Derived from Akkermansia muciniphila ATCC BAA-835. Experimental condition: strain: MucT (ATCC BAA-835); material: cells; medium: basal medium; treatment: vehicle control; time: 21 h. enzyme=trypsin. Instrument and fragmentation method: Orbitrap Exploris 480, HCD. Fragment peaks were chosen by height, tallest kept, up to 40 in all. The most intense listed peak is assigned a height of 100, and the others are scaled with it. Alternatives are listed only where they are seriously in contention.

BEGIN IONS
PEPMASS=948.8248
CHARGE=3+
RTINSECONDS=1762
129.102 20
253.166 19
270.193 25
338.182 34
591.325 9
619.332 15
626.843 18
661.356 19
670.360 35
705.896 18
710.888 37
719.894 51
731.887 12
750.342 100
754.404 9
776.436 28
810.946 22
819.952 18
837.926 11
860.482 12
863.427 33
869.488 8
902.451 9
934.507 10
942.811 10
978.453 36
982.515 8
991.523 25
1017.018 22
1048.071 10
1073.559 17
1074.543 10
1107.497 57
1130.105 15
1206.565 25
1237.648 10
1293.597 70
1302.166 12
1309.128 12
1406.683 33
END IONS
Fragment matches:
y6 750.342
y11 1293.597
y9 1107.497
b13++ 719.894
b13-H2O++ 710.888
y8 978.453
b12++ 670.360
y2 338.182
y7 863.427
y12 1406.683
b14++ 776.436
b18++ 991.523
y10 1206.565
b2 270.193
b15-H2O++ 810.946
b2-NH3 253.166
b12-H2O++ 661.356
b11++ 626.843
b15++ 819.952
b5 619.332
b16-H2O++ 860.482
parent-H2O+++ 942.811
b19++ 1048.071
b10++ 591.325
y17-H2O++ 902.451
b18-H2O++ 982.515
b16++ 869.488
Suggested sequence: LRPHDKYLSAASVISVEDIPAEDYR (99%)
Molecular formula: C126H198N34O41 | Calculated monoisotopic mass: 2843.4454 Da | Error: +2.5 ppm | Matched intensity: 81% | Backbone bonds with an ion: 13 of 24 | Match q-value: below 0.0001 | Protein match: Transcription termination factor Rho (rho, B2UR37) | Taxon: Akkermansia muciniphila | Precursor neutral mass: 2843.453 Da